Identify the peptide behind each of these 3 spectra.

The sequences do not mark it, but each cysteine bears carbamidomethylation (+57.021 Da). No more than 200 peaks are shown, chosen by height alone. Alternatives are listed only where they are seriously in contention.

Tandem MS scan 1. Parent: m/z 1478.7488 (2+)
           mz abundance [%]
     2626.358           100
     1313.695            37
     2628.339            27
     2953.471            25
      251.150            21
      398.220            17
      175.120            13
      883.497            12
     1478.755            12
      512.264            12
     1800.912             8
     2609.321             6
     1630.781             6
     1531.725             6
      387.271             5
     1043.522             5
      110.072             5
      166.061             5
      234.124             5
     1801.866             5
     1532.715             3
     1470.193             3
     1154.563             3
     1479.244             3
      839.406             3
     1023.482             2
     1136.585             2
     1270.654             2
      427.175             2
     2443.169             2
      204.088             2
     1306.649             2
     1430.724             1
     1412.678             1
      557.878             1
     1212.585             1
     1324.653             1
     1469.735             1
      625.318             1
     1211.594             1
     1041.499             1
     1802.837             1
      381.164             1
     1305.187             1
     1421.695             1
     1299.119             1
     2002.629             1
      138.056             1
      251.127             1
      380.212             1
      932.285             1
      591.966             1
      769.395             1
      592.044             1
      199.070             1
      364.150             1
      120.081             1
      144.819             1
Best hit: IHFNPTETTIGIVTCGGICPGLNDVIR isolated at M+2 (0.99)
Bond coverage: 14 of 26
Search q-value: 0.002
Measured neutral mass: 2955.483 Da (M+2 peak)
Marked peaks: [(251.150, "b2"), (398.220, "b3"), (175.120, "y1"), (883.497, "y8"), (512.264, "b4"), (1800.912, "y17"), (1630.781, "y15"), (1531.725, "y14"), (387.271, "y3"), (1043.522, "y9"), (110.072, "immonium H"), (1154.563, "b10"), (839.406, "b7"), (1023.482, "b9-H2O"), (1136.585, "b10-H2O"), (1270.654, "y12"), (1412.678, "y13-H2O"), (1211.594, "b11"), (1041.499, "b9"), (380.212, "b3-H2O"), (120.081, "immonium F")]

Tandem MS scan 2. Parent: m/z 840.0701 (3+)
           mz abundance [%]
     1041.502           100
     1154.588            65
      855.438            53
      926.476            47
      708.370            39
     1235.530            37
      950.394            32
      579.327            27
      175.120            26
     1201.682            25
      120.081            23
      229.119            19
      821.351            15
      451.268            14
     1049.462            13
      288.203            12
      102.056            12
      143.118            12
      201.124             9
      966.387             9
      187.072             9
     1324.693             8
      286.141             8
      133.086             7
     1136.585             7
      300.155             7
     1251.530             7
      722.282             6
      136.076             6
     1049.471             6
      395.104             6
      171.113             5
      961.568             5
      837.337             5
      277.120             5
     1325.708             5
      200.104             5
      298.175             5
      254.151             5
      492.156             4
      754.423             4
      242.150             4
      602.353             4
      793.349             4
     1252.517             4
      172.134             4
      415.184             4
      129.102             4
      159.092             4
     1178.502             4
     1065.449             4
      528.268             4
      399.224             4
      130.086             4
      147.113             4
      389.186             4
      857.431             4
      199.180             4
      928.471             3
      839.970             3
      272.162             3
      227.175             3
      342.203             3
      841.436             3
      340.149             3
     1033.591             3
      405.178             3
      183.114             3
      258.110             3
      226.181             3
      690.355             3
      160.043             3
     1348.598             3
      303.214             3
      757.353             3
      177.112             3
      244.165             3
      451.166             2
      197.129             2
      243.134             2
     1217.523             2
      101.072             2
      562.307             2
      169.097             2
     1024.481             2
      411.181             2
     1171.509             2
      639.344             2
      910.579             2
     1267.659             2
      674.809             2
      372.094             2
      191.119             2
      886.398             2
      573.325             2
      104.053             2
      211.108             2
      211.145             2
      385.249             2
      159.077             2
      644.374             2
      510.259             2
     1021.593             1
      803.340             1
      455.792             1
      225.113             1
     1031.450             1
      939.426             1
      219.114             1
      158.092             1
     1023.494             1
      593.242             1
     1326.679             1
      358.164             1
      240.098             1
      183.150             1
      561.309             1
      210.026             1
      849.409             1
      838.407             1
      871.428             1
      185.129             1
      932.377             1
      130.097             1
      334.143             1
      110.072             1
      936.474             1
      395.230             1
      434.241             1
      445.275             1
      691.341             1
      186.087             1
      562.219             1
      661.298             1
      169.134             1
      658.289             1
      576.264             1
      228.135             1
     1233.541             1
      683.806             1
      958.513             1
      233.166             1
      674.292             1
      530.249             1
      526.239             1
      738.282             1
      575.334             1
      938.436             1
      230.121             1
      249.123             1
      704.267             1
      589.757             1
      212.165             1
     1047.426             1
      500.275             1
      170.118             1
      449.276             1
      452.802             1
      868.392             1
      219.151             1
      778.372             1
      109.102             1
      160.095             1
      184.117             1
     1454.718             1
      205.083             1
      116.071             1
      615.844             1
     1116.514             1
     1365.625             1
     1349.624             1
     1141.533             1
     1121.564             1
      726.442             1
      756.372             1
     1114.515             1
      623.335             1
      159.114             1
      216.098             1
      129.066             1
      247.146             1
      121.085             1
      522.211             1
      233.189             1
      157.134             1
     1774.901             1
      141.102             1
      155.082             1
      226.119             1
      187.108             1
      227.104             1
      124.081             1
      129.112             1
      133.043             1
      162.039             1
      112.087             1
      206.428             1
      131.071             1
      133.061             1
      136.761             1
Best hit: AGLM[+15.9949]GM[+31.9898]EVEVEGILDAFEQYLR (0.85)
Bond coverage: 16 of 21
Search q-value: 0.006
Measured neutral mass: 2517.188 Da
Marked peaks: [(1041.502, "y8"), (1154.588, "y9"), (855.438, "y6"), (926.476, "y7"), (708.370, "y5"), (579.327, "y4"), (175.120, "y1"), (120.081, "immonium F"), (229.119, "internal EV"), (451.268, "y3"), (288.203, "y2"), (102.056, "immonium E"), (143.118, "internal GL-CO"), (201.124, "internal EV-CO"), (966.387, "b9"), (187.072, "internal EG"), (1324.693, "y11"), (286.141, "internal VEG"), (1136.585, "y9-H2O"), (300.155, "internal EGI"), (1251.530, "b12"), (136.076, "immonium Y"), (171.113, "internal GL"), (277.120, "internal FE"), (242.150, "b3"), (415.184, "internal EVEG"), (399.224, "internal VEGI"), (389.186, "b4"), (199.180, "internal IL-CO"), (227.175, "internal IL"), (342.203, "internal ILD"), (340.149, "internal EVE-H2O"), (405.178, "internal FEQ"), (258.110, "internal EQ"), (690.355, "y5-H2O"), (101.072, "a2"), (1024.481, "y8-NH3"), (191.119, "internal AF-CO"), (104.053, "immonium M"), (211.108, "internal EV-H2O"), (159.077, "internal EG-CO"), (219.114, "internal AF"), (158.092, "y1-NH3"), (1023.494, "y8-H2O"), (358.164, "internal EVE"), (240.098, "internal EQ-H2O"), (838.407, "y6-NH3"), (334.143, "internal DAF"), (434.241, "y3-NH3"), (691.341, "y5-NH3"), (738.282, "b7"), (230.121, "internal EV isotope"), (249.123, "internal FE-CO"), (129.066, "b2"), (121.085, "immonium F isotope"), (112.087, "immonium R-NH3")]

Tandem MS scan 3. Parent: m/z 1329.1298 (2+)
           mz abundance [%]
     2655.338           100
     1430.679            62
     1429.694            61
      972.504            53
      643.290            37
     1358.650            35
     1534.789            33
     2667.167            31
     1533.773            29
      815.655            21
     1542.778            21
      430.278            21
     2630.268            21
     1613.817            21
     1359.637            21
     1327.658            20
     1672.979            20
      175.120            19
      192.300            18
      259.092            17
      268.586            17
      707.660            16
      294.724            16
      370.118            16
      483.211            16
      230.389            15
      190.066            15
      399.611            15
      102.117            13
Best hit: EEELAAEEAAALAEQEAAEEAAALAR isolated at M+1 (0.90)
Bond coverage: 9 of 25
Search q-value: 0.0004
Measured neutral mass: 2656.245 Da (M+1 peak)
Marked peaks: [(1429.694, "y14"), (972.504, "y10"), (643.290, "b6"), (1358.650, "y13"), (1542.778, "y15"), (430.278, "y4"), (1613.817, "y16"), (175.120, "y1"), (259.092, "b2"), (483.211, "b4-H2O")]

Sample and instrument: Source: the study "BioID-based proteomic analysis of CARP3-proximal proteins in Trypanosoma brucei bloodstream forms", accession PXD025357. The sample analysed here came from Trypanosoma brucei. Digested with trypsin. Acquisition was done on Q Exactive. Note that fragments of known charge are reported as if singly charged.